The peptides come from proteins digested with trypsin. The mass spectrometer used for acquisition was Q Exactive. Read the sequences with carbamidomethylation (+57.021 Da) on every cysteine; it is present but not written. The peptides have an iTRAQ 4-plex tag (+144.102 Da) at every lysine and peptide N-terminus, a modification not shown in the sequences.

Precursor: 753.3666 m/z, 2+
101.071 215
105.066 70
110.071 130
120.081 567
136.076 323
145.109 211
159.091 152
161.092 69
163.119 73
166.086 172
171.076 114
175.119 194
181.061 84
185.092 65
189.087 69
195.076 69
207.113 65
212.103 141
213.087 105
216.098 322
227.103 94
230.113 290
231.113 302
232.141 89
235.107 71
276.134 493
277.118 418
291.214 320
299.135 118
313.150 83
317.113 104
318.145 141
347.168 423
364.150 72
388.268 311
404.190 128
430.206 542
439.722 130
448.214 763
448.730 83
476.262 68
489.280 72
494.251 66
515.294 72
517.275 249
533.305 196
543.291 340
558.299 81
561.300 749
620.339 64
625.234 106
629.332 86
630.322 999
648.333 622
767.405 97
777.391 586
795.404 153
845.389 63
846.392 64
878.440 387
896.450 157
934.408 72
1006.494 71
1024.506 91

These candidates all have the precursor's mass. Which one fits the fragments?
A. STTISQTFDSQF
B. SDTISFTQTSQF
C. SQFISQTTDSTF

Best fit: B
How many b and y ions does each candidate match? 2 for A, 9 for B and 2 for C.

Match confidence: high, 99%
Assignments: imm. Q 101.071, imm. F 120.081, tag ion 145.109, TS-CO internal 161.092, y1 166.086, TS-H2O internal 171.076, TS internal 189.087, SF-CO internal 207.113, TQ-H2O internal 212.103, SQ internal 216.098, TQ internal 230.113, b1 232.141, SF internal 235.107, y2-H2O 276.134, y2-NH3 277.118, b2 347.168, y3-NH3 364.150, b3-H2O 430.206, b3 448.214, a4 533.305, b4-H2O 543.291, b4 561.300, a5 620.339, b5-H2O 630.322, b5 648.333, a6 767.405, b6-H2O 777.391, b6 795.404, b7-H2O 878.440, b7 896.450, b8-H2O 1006.494, b8 1024.506